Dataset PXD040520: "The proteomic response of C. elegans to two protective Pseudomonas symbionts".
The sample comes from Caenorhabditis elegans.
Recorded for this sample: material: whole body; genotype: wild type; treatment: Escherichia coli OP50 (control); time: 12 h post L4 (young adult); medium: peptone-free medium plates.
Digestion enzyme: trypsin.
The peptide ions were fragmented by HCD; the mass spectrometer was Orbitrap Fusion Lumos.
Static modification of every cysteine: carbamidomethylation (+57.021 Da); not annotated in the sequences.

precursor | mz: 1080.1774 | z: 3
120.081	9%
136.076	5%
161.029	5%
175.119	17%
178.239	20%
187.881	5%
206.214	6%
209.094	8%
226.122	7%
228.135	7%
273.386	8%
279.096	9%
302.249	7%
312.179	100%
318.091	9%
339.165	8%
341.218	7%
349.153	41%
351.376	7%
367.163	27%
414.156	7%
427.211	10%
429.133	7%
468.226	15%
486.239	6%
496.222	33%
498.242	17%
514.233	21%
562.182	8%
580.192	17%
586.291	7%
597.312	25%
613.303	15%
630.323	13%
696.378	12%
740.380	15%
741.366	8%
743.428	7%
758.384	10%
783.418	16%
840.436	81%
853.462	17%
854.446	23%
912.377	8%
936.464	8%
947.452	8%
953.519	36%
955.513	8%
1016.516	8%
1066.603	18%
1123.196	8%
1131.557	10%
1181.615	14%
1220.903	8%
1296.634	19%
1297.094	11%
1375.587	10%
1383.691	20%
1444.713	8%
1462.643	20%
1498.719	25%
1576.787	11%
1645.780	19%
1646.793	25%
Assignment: QPGTFVQLYDEDSIFDSDDLLGSVVADHR (firm)
Elemental formula: C142H212N36O51 | Error: +0.0 ppm | Backbone bonds with an ion: 17 of 28 | From protein: Transthyretin-like family protein (ttr-14, Q22192) | Neutral mass: 3237.510 Da | Residues the ladder does not order: Q1-P2, G3-V6, L8-I14, S17-D18
Fragment matches:
m/z 312.179: y2
m/z 840.436: y8
m/z 953.519: y9
m/z 367.163: b4-NH3
m/z 1498.719: y14
m/z 1646.793: y15 iso1
m/z 597.312: y5
m/z 854.446: b8-NH3
m/z 514.233: b5-NH3
m/z 1462.643: b13-H2O
m/z 1383.691: y13
m/z 1645.780: y15
m/z 1066.603: y10
m/z 853.462: b8-H2O
m/z 175.119: y1
m/z 498.242: y4
m/z 783.418: y7
m/z 740.380: b7-H2O
m/z 613.303: b6-NH3
m/z 1181.615: y11
m/z 630.323: b6
m/z 696.378: y6
m/z 427.211: y3
m/z 758.384: b7
m/z 1131.557: b10-H2O
m/z 120.081: immonium F
m/z 279.096: YD internal
m/z 209.094: b2-NH3
m/z 1016.516: b9-H2O
m/z 741.366: b7-NH3
m/z 341.218: VQL internal
m/z 228.135: VQ internal
m/z 226.122: b2
m/z 136.076: immonium Y